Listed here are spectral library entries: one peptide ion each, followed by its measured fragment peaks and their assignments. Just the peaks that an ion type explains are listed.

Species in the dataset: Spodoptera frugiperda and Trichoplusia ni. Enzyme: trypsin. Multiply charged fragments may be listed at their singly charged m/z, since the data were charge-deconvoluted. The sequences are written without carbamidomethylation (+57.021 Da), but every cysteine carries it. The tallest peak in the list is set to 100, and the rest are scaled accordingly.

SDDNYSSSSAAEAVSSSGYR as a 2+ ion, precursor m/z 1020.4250
136.076 3 Y immonium
175.119 4 y1
203.067 10 b2
230.078 4 DN internal
250.118 3 NY-CO internal
278.112 3 NY internal
318.093 11 b3
395.208 3 y3
415.114 4 b4-NH3
432.136 12 b4
482.238 5 y4
567.207 9 a5
569.272 12 y5
578.180 2 b5-NH3
595.201 15 b5
656.301 46 y6
755.369 23 y7
826.408 47 y8
955.444 27 y9
1026.491 38 y10
1097.521 34 y11
1184.560 42 y12
1253.572 3 y13-H2O
1271.587 53 y13
1340.621 4 y14-H2O
1358.619 72 y14
1427.642 4 y15-H2O
1445.651 100 y15
1608.713 21 y16
Estimated confidence: 99%

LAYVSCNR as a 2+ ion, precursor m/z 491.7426
133.044 14 C(cam) immonium
136.076 93 Y immonium
157.134 23 a2
175.119 18 y1
185.129 28 b2
230.058 13 SC-H2O internal
248.072 14 SC internal
536.228 100 y4
635.293 77 y5
798.355 99 y6
869.404 23 y7
Estimated confidence: 99%

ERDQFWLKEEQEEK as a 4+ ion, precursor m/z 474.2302
120.081 87 F immonium
129.102 76 y1-H2O
130.087 11 y1-NH3
147.113 51 y1
159.092 92 W immonium
258.146 8 y2-H2O
276.156 9 y2
387.187 9 y3-H2O
400.194 19 RDQ internal
401.183 29 b3
501.243 18 a4
511.227 25 b4-H2O
529.238 100 b4
533.253 18 y4
659.277 7 b5-NH3
676.306 44 b5
791.343 75 y6
919.437 99 y7
1032.522 66 y8
1218.605 52 y9
Estimated confidence: 99%

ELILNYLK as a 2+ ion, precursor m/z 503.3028
129.103 3 y1-H2O
130.087 4 y1-NH3
136.076 2 Y immonium
147.113 11 y1
199.181 9 LI-CO internal
215.139 49 a2
225.124 8 b2-H2O
227.175 5 LI internal
228.135 11 LN internal
242.187 2 y2-H2O
243.134 16 b2
250.119 5 NY-CO internal
260.197 14 y2
278.114 7 NY internal
338.208 9 b3-H2O
341.219 10 ILN internal
356.219 1 b3
391.198 27 LNY internal
423.260 16 y3
451.294 2 b4-H2O
520.277 8 y4-NH3
537.304 48 y4
565.334 1 b5-H2O
633.361 4 y5-NH3
650.388 100 y5
728.399 5 b6-H2O
746.446 1 y6-NH3
763.472 66 y6
876.556 4 y7
Estimated confidence: 99%

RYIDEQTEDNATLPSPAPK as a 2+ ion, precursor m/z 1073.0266
129.103 2 y1-H2O
147.113 2 y1
169.097 1 PA internal
185.092 2 PS internal
226.155 3 y2-H2O
244.166 25 y2
264.134 1 PSP-H2O internal
282.146 1 PSP internal
315.203 1 y3
353.182 7 PSPA internal
412.255 14 y4
499.290 2 y5
548.283 13 b4
578.330 2 y6-H2O
596.341 22 y6
632.777 1 b10^2
677.324 3 b5
709.423 3 y7
709.819 1 b12-H2O^2
710.306 2 b12-NH3^2
805.390 3 b6
906.429 2 b7
995.561 2 y10
1035.471 4 b8
1133.477 1 b9-NH3
1150.499 16 b9
1264.547 1 b10
1335.585 8 b11
1408.640 2 a12
1418.627 6 b12-H2O
1436.628 9 b12
1521.722 20 a13
1531.701 2 b13-H2O
1532.685 3 b13-NH3
1549.713 30 b13
1597.781 2 y15
1705.798 3 a15
1715.804 5 b15-H2O
1733.813 4 b15
1734.802 6 b15 isotope
1873.907 5 a17
1901.906 4 b17
2145.047 100 precursor
Estimated confidence: 99%